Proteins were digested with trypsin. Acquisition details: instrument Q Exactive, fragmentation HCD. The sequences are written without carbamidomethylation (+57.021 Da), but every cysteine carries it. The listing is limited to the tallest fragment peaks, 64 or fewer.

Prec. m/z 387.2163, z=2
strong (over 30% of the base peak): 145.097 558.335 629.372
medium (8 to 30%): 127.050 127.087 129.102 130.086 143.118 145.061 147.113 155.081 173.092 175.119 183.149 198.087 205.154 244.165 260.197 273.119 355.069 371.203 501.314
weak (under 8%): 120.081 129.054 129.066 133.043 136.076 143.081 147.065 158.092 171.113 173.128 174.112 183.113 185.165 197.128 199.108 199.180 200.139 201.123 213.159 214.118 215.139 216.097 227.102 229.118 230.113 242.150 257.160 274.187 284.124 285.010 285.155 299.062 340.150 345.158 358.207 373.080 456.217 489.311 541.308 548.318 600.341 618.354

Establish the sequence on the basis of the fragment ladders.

Charge 2+ and m/z 387.2163 put the neutral mass of the precursor at 772.418 Da.

The y series is read from the C-terminus and starts from water plus a proton (19.018):
y1 175.119: +156.101 = R
y2 274.187: +99.068 = V
y4 501.314: +227.127 = a gap that fits A + R, or L/I + N, or Q + V (order open)
y5 558.335: +57.021 = G
y6 629.372: +71.037 = A
Remaining mass between the last y ion and MH+: 144.05 = a gap that fits G + S (order open)

We read the b series from the N-terminus, starting from a proton (1.007):
b? 145.061: +144.054 = a gap that fits G + S (order open)
b? 216.097: +71.036 = A
b? 273.119: +57.022 = G

Partial sequence: [gap 144.054]AG[gap 227.127]VR.

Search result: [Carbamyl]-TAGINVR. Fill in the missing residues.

[Carbamyl]-T accounts for the 144.054 gap (calc. 144.053).
IN accounts for the 227.127 gap (calc. 227.127).
The whole peptide comes to 772.419 Da, against 772.418 measured.

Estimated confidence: probable, 90%
Explained peaks:
m/z 129.07: internal AG
m/z 143.12: internal GI-CO
m/z 145.06: b1+
m/z 158.09: y1-NH3+
m/z 171.11: internal GI
m/z 175.12: y1+
m/z 198.09: b2-H2O+
m/z 214.12: internal NV
m/z 216.10: b2+
m/z 242.15: internal AGI
m/z 257.16: y2-NH3+
m/z 273.12: b3+
m/z 274.19: y2+
m/z 285.16: internal GIN
m/z 371.20: y3-NH3+
m/z 501.31: y4+
m/z 541.31: y5-NH3+
m/z 558.34: y5+
m/z 629.37: y6+